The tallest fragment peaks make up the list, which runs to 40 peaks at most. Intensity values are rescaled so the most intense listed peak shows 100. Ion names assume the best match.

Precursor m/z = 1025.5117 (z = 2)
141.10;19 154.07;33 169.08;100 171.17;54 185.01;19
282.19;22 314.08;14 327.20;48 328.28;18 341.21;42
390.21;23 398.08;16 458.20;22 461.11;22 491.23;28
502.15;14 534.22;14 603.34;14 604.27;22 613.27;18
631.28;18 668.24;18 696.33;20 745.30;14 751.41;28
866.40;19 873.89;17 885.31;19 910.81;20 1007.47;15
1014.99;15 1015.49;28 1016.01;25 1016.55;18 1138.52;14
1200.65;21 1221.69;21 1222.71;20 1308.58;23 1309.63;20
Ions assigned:
- y3+ +NEK, 390.21
- y4+ +T, 491.23
- y5+ +L, 604.27
- y6+ +F, 751.41
- y7+ +D, 866.40
- y10+ +NSA, 1138.52
- y12+ +GL, 1308.58
- b2+ +PA, 169.08
- b3+ +I, 282.19
- b6+ +PSF, 613.27
- y9-NH3+, 1007.47
- a2+, 141.10
- y12+ isotope, 1309.63
Sequences that fit:
- PAIPSFEGLNSADFLTNEK 99%
Chemical formula: C92H140N22O31 | Share of listed intensity explained: 37% | Backbone bonds with an ion: 10 of 18 | Species: Trichodesmium erythraeum | Order taken from the database: P1-A2, P4-F6, G8-L9, N10-A12, N17-K19

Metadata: Material from Trichodesmium erythraeum IMS101 was analysed. Conditions of this sample: strain: IMS101. Digestion enzyme: trypsin. Mass spectrometer: Orbitrap Fusion. Fragment masses are of low resolution, good to about 0.5 m/z.